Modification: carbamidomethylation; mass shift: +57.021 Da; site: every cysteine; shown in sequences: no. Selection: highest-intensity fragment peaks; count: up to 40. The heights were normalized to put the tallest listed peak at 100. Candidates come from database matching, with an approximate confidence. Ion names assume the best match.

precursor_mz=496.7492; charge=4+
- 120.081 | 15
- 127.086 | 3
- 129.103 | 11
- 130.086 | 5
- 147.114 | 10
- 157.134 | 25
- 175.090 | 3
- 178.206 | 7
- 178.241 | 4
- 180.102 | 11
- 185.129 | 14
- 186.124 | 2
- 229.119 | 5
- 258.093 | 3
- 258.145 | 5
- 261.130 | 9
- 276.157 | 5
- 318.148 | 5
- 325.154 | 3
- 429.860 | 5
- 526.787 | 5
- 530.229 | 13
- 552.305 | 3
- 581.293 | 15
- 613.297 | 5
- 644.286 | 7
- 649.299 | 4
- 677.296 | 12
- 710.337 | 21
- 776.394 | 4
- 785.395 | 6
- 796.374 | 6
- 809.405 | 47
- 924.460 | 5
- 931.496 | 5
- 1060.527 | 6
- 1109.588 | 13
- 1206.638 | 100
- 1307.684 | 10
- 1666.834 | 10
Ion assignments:
m/z 120.081: imm. F
m/z 129.103: y1-H2O
m/z 130.086: y1-NH3
m/z 147.114: y1
m/z 186.124: int GK
m/z 229.119: int DL
m/z 258.145: y2-H2O
m/z 261.130: b2
m/z 276.157: y2
m/z 318.148: b3
m/z 526.787: y8^2
m/z 530.229: b5
m/z 552.305: y4
m/z 613.297: b16^3
m/z 649.299: a6
m/z 677.296: b6
m/z 776.394: y13-H2O^2
m/z 785.395: y13^2
m/z 796.374: y6
m/z 924.460: y7
m/z 1060.527: b10
m/z 1109.588: y9
m/z 1206.638: y10
m/z 1307.684: y11
m/z 1666.834: y14
Peptide call: IM(+15.99)GPN(+0.98)FTPGKKEDLYEK (prob. 98%)
Calculated monoisotopic mass: 1982.9659 Da | Precursor mass error: +0.9 ppm | Cleavages seen: 13 of 16 | Measured neutral mass: 1982.968 Da

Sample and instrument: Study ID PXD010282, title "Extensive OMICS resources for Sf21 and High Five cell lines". Species listed for the study: Spodoptera frugiperda and Trichoplusia ni. Sample details: strain: High Five; material: cells; extract: tryptic peptides, high pH reversed-phase prefractionated; method: MaxQuant Andromeda peak list, HCD FTMS. The digest was prepared with trypsin. The peak lists were processed by MaxQuant, which moves fragments of known charge to their 1+ m/z.